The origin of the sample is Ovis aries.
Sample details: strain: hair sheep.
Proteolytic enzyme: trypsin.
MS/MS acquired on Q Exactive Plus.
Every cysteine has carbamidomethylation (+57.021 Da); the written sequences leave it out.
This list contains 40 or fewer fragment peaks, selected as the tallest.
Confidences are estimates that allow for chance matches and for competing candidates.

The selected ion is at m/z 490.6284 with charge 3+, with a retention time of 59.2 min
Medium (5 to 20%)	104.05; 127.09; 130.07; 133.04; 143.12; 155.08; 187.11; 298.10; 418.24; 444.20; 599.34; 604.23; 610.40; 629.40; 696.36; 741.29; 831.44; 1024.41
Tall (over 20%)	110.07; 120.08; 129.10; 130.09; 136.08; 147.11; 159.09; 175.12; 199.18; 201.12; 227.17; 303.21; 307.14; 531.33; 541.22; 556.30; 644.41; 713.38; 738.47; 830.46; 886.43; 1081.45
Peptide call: DLKLENLLLDKR
Assignment confidence: 99%
Mods: none; Chemical formula: C65H116N18O20; Calculated monoisotopic mass: 1468.8613 Da; Bonds covered: 7 of 11; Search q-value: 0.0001; Source protein: Testis specific serine kinase 4 (TSSK4, A0AC11BAS1); Protein positions: 152-163; Organism: Ovis aries
Fragment matches: {"y1": 175.12, "a2": 201.12, "y2": 303.21, "y3": 418.24, "y4": 531.33, "b5": 599.34, "y5": 644.41, "b6-17": 696.36, "b6": 713.38}